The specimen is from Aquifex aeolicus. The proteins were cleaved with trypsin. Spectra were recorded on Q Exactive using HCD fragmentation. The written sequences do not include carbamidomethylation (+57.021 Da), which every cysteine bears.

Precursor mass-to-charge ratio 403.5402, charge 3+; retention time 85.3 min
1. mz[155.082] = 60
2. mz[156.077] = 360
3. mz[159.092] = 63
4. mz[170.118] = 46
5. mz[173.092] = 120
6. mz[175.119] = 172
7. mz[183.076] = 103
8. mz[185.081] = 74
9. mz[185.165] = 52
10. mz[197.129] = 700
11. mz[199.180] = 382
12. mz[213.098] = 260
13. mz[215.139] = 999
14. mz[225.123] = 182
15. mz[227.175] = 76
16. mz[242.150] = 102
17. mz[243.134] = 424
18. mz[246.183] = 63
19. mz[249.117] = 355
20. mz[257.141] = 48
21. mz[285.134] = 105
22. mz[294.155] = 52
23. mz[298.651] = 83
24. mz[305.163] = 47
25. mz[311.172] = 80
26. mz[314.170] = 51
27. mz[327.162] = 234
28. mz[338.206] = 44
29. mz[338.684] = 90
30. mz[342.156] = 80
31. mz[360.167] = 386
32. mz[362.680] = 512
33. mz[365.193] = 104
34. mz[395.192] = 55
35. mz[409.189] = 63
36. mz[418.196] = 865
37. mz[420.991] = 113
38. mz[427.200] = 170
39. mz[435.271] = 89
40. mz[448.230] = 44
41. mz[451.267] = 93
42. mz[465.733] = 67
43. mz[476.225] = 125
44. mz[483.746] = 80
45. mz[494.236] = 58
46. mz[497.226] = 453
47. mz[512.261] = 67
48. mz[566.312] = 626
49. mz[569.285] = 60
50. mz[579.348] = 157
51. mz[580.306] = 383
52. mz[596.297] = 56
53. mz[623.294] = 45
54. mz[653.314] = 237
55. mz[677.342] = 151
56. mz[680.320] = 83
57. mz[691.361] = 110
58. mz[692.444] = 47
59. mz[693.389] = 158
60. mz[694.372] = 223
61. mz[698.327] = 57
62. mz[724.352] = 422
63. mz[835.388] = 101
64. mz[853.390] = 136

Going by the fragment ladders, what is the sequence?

The uncharged mass of the precursor at m/z 403.5402 (3+) is 1207.599 Da.

y ions in order from the C-terminus, measured from water plus a proton (19.018):
y1 156.077: +137.059 = H
y2 213.098: +57.021 = G
y3 360.167: +147.069 = F
y4 497.226: +137.059 = H
y5 596.297: +99.071 = V
y6 653.314: +57.017 = G
y7 724.352: +71.038 = A
y8 853.390: +129.038 = E
Gap from the last y ion to MH+: 355.22 = a stretch that the mass alone does not identify

What the steps support is <355.22>EAGVHFGH; they leave the rest open.

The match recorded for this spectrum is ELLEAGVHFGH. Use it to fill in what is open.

Gap 355.22 -> ELL (355.211)
Total: 1207.599 Da calculated, 1207.599 Da from the precursor.

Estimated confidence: 99%
Fragment assignments: a2 = 215.139, y8-H2O 2+ = 418.196, y7 2+ = 362.680, y4 = 497.226, b2 = 243.134, y7 = 724.352, y3 = 360.167, int(LL-CO) = 199.180, y1 = 156.077, y4 2+ = 249.117, y2 = 213.098, y6 = 653.314, y6 2+ = 327.162, b7-H2O = 694.372, b2-H2O = 225.123, y8 2+ = 427.200, y8 = 853.390, y8 3+ = 285.134, int(AGVH) = 365.193, y8-H2O = 835.388, y5 2+ = 298.651, y9 2+ = 483.746, y3-H2O = 342.156, int(LL) = 227.175, y5 = 596.297, int(GVH) = 294.155, int(LEA) = 314.170, b3-H2O = 338.206